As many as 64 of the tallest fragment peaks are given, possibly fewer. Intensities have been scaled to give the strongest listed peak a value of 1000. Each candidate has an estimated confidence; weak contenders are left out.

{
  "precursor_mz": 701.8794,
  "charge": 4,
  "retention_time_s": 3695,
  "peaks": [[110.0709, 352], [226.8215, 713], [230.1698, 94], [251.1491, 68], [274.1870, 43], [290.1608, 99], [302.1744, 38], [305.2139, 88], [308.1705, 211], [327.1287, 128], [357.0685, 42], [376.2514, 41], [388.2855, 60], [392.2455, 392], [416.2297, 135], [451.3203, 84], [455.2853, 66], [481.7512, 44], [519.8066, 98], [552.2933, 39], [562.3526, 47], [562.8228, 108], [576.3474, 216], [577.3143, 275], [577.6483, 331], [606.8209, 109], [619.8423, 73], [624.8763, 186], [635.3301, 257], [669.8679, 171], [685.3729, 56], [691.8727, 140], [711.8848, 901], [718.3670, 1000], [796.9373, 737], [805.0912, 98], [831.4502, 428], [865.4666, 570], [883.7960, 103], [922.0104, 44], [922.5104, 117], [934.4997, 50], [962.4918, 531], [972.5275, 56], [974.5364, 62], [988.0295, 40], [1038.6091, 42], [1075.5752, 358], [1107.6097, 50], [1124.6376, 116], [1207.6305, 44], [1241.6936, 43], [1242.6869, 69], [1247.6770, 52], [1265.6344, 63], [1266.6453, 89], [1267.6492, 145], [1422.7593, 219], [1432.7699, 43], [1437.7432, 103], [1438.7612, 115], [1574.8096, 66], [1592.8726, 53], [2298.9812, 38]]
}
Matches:
1. (+304.21)-SPGGDIMIHGLPSNPQK(+304.21)YER, 99%
Modifications: a TMTpro tag on the N-terminus and a TMTpro tag on K17
Molecular formula: C111[13C]14H200N30[15N]4O36S
Calculated mass: 2803.4936 Da
Cleavages seen: 10 of 19
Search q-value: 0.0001
Protein match: L,D-TPase catalytic domain-containing protein (Bd0553, Q6MQC2)
Position in protein: 158-177
Order not fixed by the main ion series: P2-D5, P12-S13, P15-R20
Peak labels: y6+ (1124.6376); y6++ (562.8228); y7++ (619.8423); y9+ (1422.7593); y9++ (711.8848); y11+ (1592.8726); y11++ (796.9373); y12++ (865.4666); y12+++ (577.3143); y13++ (922.0104); y19+++ (805.0912); b1+ (392.2455); b5+ (718.3670); b6+ (831.4502); b7+ (962.4918); b8+ (1075.5752); b9++ (606.8209); b10++ (635.3301); b11++ (691.8727); y6-NH3+ (1107.6097); a7+ (934.4997); internal IH (251.1491); internal IHG (308.1705); internal PGGD (327.1287); imm. H (110.0709); intact tag (305.2139); y12+++ isotope (577.6483)

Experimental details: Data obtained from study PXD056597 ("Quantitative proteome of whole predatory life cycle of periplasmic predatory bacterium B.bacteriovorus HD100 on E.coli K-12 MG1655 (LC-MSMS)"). In terms of species, the sample is from Bdellovibrio bacteriovorus HD100. Experimental condition: strain: HD100 and K-12 MG1655; material: cell pellet; genotype: wild type; medium: Ca/HEPES buffer. The peptides come from proteins digested with trypsin. These spectra were measured on Orbitrap Fusion Lumos.